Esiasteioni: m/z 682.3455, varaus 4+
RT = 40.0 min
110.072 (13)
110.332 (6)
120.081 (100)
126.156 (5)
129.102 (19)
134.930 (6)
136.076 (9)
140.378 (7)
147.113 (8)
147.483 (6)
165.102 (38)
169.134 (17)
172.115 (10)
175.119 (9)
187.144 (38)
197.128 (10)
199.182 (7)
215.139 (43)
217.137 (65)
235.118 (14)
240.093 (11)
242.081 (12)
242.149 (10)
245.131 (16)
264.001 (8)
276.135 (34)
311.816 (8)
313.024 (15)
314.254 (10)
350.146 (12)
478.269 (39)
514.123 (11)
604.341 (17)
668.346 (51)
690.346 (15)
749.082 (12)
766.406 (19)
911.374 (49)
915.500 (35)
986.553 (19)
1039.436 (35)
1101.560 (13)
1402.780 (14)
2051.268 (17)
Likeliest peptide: FQPPHVQM(ox)VDPVPHDAPKPPGYTR
Assignment confidence: strong, 90%
PTMs: oxidation on M8; Chemical formula: C124H184N34O34S; Precursor error: +3.4 ppm; Backbone bonds with an ion: 8 of 23
Assignments: 110.072: immonium H; 120.081: immonium F; 136.076: immonium Y; 175.119: y1; 276.135: b2; 350.146: internal PHD; 668.346: y12++; 690.346: y6; 766.406: y14++; 915.500: y8; 986.553: y9; 1101.560: y10

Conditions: This one is from Homo sapiens. Digest: trypsin. The data were collected using HCD fragmentation.